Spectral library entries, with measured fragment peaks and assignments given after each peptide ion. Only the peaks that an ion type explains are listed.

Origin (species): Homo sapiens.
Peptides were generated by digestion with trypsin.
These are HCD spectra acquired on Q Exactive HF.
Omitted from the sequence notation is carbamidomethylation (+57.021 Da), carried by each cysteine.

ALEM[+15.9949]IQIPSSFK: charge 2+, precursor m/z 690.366
101.071 12 imm Q
102.055 7 imm E
120.081 44 imm F
129.102 33 y1-H2O
130.086 20 y1-NH3
147.112 23 y1
157.134 54 a2
185.091 4 int. PS
185.128 38 b2
215.139 6 int. LE-CO
242.149 18 int. IQ
243.134 4 int. LE
259.075 12 int. EM[+15.9949]-H2O
272.122 4 int. PSS
277.086 13 int. EM[+15.9949]
294.180 6 y2
314.170 16 b3
372.158 5 int. LEM[+15.9949]-H2O
389.183 4 int. M[+15.9949]IQ
390.170 7 int. LEM[+15.9949]
461.206 13 b4
547.292 4 y5-H2O
565.298 100 y5
678.379 17 y6
789.416 14 y7-NH3
806.436 13 y7
919.512 12 y8
P(correct): 0.99

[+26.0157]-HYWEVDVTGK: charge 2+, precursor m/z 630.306
102.056 12 imm E
110.072 32 imm H
129.103 59 y1-H2O
130.086 14 y1-NH3
136.076 100 imm Y
136.088 49 a1
147.113 49 y1
164.082 66 b1
183.112 10 int. VT-H2O
187.110 10 y2-NH3
201.125 9 int. VT
204.134 49 y2
299.150 27 a2
305.183 45 y3
327.143 64 b2
404.254 9 y4
513.219 14 b3
642.271 26 b4
741.341 11 b5
856.367 44 b6
933.467 40 y8
P(correct): 0.85